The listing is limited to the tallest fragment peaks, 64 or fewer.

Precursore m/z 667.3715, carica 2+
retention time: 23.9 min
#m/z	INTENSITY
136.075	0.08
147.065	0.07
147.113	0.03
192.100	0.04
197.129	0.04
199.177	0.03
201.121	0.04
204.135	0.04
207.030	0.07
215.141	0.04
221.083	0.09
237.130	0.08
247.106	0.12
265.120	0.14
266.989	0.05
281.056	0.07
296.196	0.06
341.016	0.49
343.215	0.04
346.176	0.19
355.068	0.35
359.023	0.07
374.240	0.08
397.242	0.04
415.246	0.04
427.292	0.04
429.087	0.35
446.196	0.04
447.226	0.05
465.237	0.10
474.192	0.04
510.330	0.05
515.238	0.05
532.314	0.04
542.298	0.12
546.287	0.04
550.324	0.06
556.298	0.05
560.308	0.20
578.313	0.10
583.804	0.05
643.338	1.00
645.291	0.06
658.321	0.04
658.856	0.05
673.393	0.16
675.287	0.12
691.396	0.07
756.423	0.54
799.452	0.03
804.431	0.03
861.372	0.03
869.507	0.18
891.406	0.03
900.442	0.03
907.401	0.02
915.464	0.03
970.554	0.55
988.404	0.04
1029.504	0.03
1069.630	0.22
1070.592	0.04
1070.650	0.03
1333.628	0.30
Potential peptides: {"GGTILSNLSSSIGK": "low"}
Measured neutral mass: 1332.728 Da
Marked peaks: 147.113 y1; 204.135 y2; 578.313 y6; 691.396 y7; 643.338 b7; 756.423 b8; 560.308 y6-H2O; 673.393 y7-H2O; 658.856 parent-NH3++

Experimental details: Experimental condition: organism: Schwanniomyces etchellsii; strain: CECT 11406; material: yeast cells. Enzymatic digestion was performed using trypsin. The data come from TripleTOF 6600+.